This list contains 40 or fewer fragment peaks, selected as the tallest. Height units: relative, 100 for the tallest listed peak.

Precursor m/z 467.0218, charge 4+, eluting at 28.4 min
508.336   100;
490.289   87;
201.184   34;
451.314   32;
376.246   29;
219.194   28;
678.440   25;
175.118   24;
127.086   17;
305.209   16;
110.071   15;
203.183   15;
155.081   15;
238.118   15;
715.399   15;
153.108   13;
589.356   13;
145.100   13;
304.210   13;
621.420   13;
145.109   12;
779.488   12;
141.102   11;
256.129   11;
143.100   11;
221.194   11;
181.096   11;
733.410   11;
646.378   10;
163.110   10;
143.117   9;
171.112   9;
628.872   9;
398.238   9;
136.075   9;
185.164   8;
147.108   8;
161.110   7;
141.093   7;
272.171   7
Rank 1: [iTRAQ8plex]-ANVGSAQGPTGLGK[iTRAQ8plex] (0.99)
Modified residues: an iTRAQ 8-plex tag on the N-terminus and an iTRAQ 8-plex tag on K14; Calculated monoisotopic mass: 1864.0628 Da; Mass error: -2.5 ppm; Intensity explained: 61%; Backbone bonds with an ion: 10 of 13; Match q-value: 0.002; Protein: Photosystem II CP43 reaction center protein (psbC, Q9XPS4); Location: 326-339; Precursor neutral mass: 1864.058 Da; Peptide ends: one end was not made by the enzyme; Residues whose order the peaks leave open: A6-P9
Marked peaks: internal-GP-CO 127.086; internal-GL-CO 143.117; internal-GP 155.081; internal-GL 171.112; internal-GPT-H2O 238.118; internal-GPT 256.129; cleaved tag 305.209; b1 376.246; y1 451.314; b2 490.289; y2 508.336; b3 589.356; y3 621.420; b4 646.378; y4 678.440; b5-H2O 715.399; b5 733.410; y5 779.488

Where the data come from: The sample analysed here came from Triticum aestivum. The sample: strain: near-isogenic line pair qDSI.4B.1-8; material: flag leaf; time: 7 days after anthesis; fraction: 8. Digested with trypsin. Measured on Q Exactive HF.